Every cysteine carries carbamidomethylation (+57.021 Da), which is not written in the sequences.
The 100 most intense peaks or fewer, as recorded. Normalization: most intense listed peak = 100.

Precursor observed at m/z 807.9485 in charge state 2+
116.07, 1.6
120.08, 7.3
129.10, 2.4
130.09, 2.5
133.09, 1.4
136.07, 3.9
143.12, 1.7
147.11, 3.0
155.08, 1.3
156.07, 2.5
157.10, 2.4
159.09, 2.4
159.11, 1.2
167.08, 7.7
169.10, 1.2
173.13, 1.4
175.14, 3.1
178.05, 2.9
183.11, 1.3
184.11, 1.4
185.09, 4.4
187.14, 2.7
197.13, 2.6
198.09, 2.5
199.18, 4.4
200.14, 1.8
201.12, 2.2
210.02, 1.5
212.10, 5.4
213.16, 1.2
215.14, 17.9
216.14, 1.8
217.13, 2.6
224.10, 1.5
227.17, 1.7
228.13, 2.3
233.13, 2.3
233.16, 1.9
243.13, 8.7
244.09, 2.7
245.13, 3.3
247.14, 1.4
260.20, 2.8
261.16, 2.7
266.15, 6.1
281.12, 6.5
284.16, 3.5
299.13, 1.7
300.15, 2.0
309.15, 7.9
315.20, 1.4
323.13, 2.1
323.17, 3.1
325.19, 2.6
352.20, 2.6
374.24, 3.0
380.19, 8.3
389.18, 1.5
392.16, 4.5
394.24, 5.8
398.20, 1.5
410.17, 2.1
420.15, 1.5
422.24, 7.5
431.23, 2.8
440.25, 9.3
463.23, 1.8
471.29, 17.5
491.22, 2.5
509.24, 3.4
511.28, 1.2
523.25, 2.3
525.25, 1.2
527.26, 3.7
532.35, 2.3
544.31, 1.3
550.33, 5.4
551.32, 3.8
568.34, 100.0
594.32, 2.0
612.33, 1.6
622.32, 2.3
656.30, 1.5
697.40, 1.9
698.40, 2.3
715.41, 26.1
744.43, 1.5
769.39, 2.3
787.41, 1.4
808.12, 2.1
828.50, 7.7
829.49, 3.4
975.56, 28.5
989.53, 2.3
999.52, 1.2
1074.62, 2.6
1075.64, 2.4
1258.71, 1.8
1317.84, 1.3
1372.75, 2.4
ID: LEGGPSVFIFPPNIK
Assignment confidence: very strong
PTMs: none
Matched intensity: 69%
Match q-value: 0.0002
Termini: one end was not made by the enzyme
Residues the ladder does not order: L1-E2, P5-S6
Fragment ions:
147.11 → y1
260.20 → y2
374.24 → y3
471.29 → y4
568.34 → y5
715.41 → y6
828.50 → y7
975.56 → y8
1074.62 → y9
1258.71 → y11
1372.75 → y13
243.13 → b2
300.15 → b3
129.10 → y1-H2O
130.09 → y1-NH3
551.32 → y5-NH3
523.25 → b6-H2O
622.32 → b7-H2O
769.39 → b8-H2O
215.14 → a2
155.08 → GP internal
157.10 → PS-CO internal
167.08 → PS-H2O internal
184.11 → PN-CO internal
185.09 → PS internal
200.14 → NI-CO internal
212.10 → PN internal
217.13 → FP-CO internal
228.13 → NI internal
233.16 → FI-CO internal
244.09 → EGG internal
245.13 → FP internal
247.14 → VF internal
261.16 → FI internal
266.15 → PSV-H2O internal
284.16 → PSV internal
299.13 → GGPS internal
309.15 → PPN internal
325.19 → PNI internal
422.24 → PPNI internal
431.23 → PSVF internal
544.31 → PSVFI internal
120.08 → imm. F
216.14 → a2 13C

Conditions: The sample was prepared from Mus musculus. Recorded for this sample: strain: C57BL/6J; material: testis; time: 8 weeks of age; extract: calmodulin immunoprecipitation eluate. Proteins were digested with trypsin. Instrument = Q Exactive HF. The software merged each recognised isotope cluster into one peak at charge 1.